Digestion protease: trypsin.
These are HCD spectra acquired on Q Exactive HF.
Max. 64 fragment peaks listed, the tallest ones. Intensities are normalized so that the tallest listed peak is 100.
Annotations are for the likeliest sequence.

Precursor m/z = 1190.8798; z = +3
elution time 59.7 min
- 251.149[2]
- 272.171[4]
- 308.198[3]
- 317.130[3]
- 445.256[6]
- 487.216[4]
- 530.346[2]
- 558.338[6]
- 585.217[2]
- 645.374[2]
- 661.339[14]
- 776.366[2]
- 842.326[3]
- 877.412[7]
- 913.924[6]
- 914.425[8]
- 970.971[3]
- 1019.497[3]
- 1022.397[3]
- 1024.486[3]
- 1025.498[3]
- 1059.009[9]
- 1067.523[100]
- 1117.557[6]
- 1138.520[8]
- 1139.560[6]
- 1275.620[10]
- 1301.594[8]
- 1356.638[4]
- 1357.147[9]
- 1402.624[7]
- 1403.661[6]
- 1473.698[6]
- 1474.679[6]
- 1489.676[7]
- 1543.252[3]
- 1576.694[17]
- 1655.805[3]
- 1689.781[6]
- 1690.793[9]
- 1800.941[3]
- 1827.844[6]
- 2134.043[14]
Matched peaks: internal-IH 251.149; y2 272.171; internal-PPI 308.198; internal-GC(+57.02)V 317.130; internal-PPIH 445.256; b5 487.216; internal-PPIHL 558.338; b6-17 585.217; internal-PPIHLS 645.374; y5 661.339; y6 776.366; b8-17 842.326; y7 877.412; y15^2 913.924; y15^2+i 914.425; b9 1022.397; y8 1024.486; y8+i 1025.498; y18-17^2 1059.009; y18^2 1067.523; y9 1138.520; y10 1301.594; y23^2 1356.638; y23^2+i 1357.147; y11 1402.624; y12 1489.676; y13 1576.694; y14 1689.781; y14+i 1690.793; y18 2134.043
Plausible peptides: {"SGLNDDEQYGC(+57.02)VVPPIHLSSTYNFTDFNQPR": "near certain, 99%"}
Modified residues: carbamidomethylation on C11
Chemical formula: C156H228N42O53S
Calculated mass: 3569.6158 Da
Error: +0.5 ppm
Explained intensity: 82%
Cleavages seen: 16 of 30
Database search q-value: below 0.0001
Measured neutral mass: 3569.618 Da
Order taken from the database: S1-D5, D6-Q8, G10-V13, P14-I16, F27-Q29, P30-R31